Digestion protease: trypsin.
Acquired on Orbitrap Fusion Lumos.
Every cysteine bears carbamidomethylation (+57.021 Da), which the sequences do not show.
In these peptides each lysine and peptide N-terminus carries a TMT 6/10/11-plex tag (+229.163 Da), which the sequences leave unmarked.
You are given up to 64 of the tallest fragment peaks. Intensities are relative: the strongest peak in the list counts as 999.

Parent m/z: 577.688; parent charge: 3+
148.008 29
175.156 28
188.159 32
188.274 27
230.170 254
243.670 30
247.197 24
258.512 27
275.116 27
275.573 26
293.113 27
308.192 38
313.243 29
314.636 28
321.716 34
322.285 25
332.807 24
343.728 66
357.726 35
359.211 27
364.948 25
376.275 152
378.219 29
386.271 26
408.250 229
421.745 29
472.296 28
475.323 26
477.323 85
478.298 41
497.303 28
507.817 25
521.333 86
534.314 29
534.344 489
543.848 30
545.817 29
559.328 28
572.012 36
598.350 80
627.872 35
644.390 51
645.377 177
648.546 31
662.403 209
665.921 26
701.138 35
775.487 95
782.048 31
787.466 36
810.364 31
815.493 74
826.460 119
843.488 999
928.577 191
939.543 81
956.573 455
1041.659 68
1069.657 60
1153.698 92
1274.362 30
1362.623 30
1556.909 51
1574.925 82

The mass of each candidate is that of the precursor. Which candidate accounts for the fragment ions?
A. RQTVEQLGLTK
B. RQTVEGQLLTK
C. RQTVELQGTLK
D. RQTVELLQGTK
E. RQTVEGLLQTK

D: RQTVELLQGTK. Matched b and y ion counts: 7 for A, 7 for B, 7 for C, 12 for D and 7 for E.

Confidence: very high, 99%
Peak annotations:
230.170,intact tag
308.192,b3++
357.726,b4++
376.275,y1
386.271,b1
477.323,y2
497.303,b2-NH3
534.344,y3
572.012,p-NH3+++
598.350,b3-NH3
627.872,b9++
644.390,y4-H2O
645.377,y4-NH3
662.403,y4
775.487,y5
815.493,a5
826.460,b5-NH3
843.488,b5
928.577,a6
939.543,b6-NH3
956.573,b6
1041.659,a7
1069.657,b7